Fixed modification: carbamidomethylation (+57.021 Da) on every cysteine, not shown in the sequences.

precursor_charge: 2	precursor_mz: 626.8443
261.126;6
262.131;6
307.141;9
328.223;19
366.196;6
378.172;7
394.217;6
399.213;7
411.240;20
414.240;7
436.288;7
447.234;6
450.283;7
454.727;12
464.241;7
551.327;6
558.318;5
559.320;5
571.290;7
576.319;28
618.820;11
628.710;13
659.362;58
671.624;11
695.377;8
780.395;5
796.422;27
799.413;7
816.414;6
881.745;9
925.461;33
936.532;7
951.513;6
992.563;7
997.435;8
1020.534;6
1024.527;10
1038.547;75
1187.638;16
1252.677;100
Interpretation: TILEHTFHVR
P(correct): 0.99
PTMs: none
Theoretical neutral mass: 1251.6724 Da
Precursor error: +1.3 ppm
Bond coverage: 6 of 9
Observed mass: 1251.674 Da
Specificity: one end was not made by the enzyme
Identified fragments:
261.126;6 none
262.131;6 none
307.141;9 none
328.223;19 b3
366.196;6 none
378.172;7 none
394.217;6 y3-NH3
399.213;7 none
411.240;20 none
414.240;7 none
436.288;7 none
447.234;6 none
450.283;7 none
454.727;12 y7-NH3++
464.241;7 none
551.327;6 none
558.318;5 y4
559.320;5 none
571.290;7 none
576.319;28 y9++
618.820;11 none
628.710;13 none
659.362;58 y5
671.624;11 none
695.377;8 b6
780.395;5 none
796.422;27 y6
799.413;7 none
816.414;6 none
881.745;9 none
925.461;33 y7
936.532;7 none
951.513;6 none
992.563;7 none
997.435;8 none
1020.534;6 y8-H2O
1024.527;10 none
1038.547;75 y8
1187.638;16 none
1252.677;100 p

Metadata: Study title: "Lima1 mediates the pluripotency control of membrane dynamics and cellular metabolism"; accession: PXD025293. Organism of origin: Mus musculus. The sample: treatment: proximity-dependent biotinylation of Lima1 interactors; extract: anti-biotin antibody enrichment of biotinylated peptides. The digesting enzyme was trypsin. Instrument for these spectra: timsTOF Pro. The peak lists were processed by MaxQuant, which moves fragments of known charge to their 1+ m/z.